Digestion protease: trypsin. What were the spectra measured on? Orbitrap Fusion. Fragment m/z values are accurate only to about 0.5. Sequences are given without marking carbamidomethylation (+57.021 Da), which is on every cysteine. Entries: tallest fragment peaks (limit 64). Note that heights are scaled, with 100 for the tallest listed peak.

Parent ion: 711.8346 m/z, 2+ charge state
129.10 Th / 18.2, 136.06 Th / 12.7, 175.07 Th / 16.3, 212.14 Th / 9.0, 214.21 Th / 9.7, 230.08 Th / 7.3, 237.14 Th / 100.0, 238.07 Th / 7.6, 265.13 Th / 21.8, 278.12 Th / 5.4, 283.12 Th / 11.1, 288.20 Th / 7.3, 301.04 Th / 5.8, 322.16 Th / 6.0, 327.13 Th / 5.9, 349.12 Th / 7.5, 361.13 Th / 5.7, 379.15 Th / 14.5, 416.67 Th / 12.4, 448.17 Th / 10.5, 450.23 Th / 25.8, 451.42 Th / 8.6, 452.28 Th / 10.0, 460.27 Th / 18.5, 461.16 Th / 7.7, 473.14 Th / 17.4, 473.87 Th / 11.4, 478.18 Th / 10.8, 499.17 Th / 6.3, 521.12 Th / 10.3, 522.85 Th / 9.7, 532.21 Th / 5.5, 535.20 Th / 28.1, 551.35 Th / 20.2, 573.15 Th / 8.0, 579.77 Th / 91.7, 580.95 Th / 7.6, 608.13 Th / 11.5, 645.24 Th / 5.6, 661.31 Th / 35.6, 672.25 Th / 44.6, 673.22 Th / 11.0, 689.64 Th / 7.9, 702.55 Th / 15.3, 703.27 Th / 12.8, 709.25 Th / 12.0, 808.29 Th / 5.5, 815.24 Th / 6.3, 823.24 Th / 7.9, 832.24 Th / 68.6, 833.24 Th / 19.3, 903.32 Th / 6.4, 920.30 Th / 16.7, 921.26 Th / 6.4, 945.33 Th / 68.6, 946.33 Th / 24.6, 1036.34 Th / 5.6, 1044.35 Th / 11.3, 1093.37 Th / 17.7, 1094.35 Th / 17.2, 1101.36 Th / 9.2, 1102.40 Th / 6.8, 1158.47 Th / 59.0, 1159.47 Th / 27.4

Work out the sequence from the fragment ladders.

At charge 2+, a precursor m/z of 711.8346 gives a neutral mass of 1421.655 Da.

Take water plus a proton (19.018) as the start and read the y series from the C-terminus:
y1 175.07: +156.05 = R
y2 288.20: +113.13 = L/I
y3 448.17: +159.97 = C(+57.02)
y4 535.20: +87.03 = S
y5 672.25: +137.05 = H
y6 832.24: +159.99 = C(+57.02)
y7 945.33: +113.09 = L/I
y8 1044.35: +99.02 = V
y9 1101.36: +57.01 = G
y10 1158.47: +57.11 = G
MH+ - last y ion: 264.19 = perhaps T + Y (order unknown)

The b ions, taken from the N-terminus, build up from a proton (1.007):
b2 265.13: +264.12 = perhaps T + Y (order unknown)
b3 322.16: +57.03 = G
b4 379.15: +56.99 = G
b5 478.18: +99.03 = V

Combined: <264.12>GGVLCHSCLR. These steps give only the mass of each gap. L stands for leucine or isoleucine, which have the same mass.

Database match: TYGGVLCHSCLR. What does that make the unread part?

TY accounts for the 264.12 gap (calc. 264.111).
Whole peptide: calculated 1421.654 Da, measured 1421.655.

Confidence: confident
Assignments: imm. Y 136.06; y1 175.07; a2 237.14; b2 265.13; y2 288.20; b3 322.16; b4-H2O 361.13; b4 379.15; y6^2+ 416.67; y3 448.17; a5 450.23; b5-H2O 460.27; y7^2+ 473.14; b5 478.18; y8^2+ 522.85; y4 535.20; y9^2+ 551.35; b6-H2O 573.15; y10^2+ 579.77; y11^2+ 661.31; y5 672.25; y5 13C 673.22; y6-NH3 815.24; y6 832.24; y6 13C 833.24; y7 945.33; y7 13C 946.33; y8 1044.35; y9 1101.36; y9 13C 1102.40; y10 1158.47; y10 13C 1159.47